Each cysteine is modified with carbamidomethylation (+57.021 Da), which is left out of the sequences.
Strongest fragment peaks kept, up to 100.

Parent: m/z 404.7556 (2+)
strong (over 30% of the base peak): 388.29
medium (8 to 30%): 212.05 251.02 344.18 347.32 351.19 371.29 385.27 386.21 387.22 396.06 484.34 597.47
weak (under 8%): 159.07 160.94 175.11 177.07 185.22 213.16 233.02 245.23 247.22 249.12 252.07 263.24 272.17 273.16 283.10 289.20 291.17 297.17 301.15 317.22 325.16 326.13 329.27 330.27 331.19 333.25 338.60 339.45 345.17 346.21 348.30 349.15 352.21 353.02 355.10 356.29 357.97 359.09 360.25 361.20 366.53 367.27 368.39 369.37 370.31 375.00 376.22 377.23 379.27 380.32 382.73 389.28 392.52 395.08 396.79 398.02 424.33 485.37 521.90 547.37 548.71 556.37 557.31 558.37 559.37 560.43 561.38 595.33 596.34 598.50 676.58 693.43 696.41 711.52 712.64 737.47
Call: PNLVIRP (very high, 99%)
PTMs: none
Chemical formula: C37H65N11O9
Theoretical neutral mass: 807.4967 Da
Matched intensity: 25%
Cleavages seen: 6 of 6
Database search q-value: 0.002
Protein: Fructose-1,6-bisphosphatase class 2 (glpX, Q03224)
Protein's organism: Bacillus subtilis
Stretches of unproven order: none
Assigned peaks:
ion	m/z
prec-H2O++	396.06
y3	385.27
y5	597.47
y4	484.34
b2	212.05
b3	325.16
y6	711.52
y4 iso1	485.37
y2	272.17
b4	424.33
y5 iso1	598.50
b6	693.43
y6 iso1	712.64

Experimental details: Derived from Bacillus subtilis subsp. subtilis str. 168. Sample conditions: strain: 168 trp+; material: cells (intracellular proteins); extract: Lys-C digest; method: LTQ Orbitrap Elite, CID. The spectra were recorded with CID fragmentation. Fragment masses are of low resolution, good to about 0.5 m/z.